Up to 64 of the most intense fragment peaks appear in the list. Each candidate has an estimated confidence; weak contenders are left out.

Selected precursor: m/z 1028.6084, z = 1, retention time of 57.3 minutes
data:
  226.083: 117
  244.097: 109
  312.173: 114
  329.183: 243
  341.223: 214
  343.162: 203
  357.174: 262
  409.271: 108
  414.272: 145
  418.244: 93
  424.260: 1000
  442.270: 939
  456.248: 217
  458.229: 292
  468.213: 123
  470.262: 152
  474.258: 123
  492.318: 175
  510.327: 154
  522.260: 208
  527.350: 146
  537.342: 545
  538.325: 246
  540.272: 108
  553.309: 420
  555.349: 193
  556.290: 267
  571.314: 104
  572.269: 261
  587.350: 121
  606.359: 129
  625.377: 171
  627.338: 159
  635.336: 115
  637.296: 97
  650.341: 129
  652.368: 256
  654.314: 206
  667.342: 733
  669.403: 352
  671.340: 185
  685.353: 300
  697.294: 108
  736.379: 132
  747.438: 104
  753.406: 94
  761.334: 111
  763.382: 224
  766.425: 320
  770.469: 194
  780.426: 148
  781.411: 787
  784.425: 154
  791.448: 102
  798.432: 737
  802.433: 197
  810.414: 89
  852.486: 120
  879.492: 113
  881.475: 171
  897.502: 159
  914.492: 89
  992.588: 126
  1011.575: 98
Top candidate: ILNTINEVI
Chance of being right: 99%
Other candidates: none close
Molecular formula: C46H81N11O15
Explained intensity: 57%
Cleavages seen: 7 of 8
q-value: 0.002
Neutral mass: 1027.601 Da
Explained peaks: 474.258 y4; 587.350 y5; 802.433 y7; 341.223 b3; 442.270 b4; 555.349 b5; 669.403 b6; 798.432 b7; 897.502 b8; 456.248 y4-H2O; 671.340 y6-NH3; 784.425 y7-H2O; 424.260 b4-H2O; 537.342 b5-H2O; 538.325 b5-NH3; 652.368 b6-NH3; 780.426 b7-H2O; 781.411 b7-NH3; 879.492 b8-H2O; 414.272 a4; 527.350 a5; 1011.575 parent-NH3; 226.083 NE-H2O internal; 244.097 NE internal; 329.183 LNT internal; 343.162 NEV internal; 357.174 INE internal; 458.229 TINE internal

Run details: The sample under study is from Homo sapiens. Conditions of this sample: material: pancreatic islets; clinical group: non-diabetic donor; treatment: none (untreated); extract: HLA class I-bound peptides (W6/32 immunoprecipitation). Note that the peptides were measured with no protease digestion. Instrument | timsTOF SCP.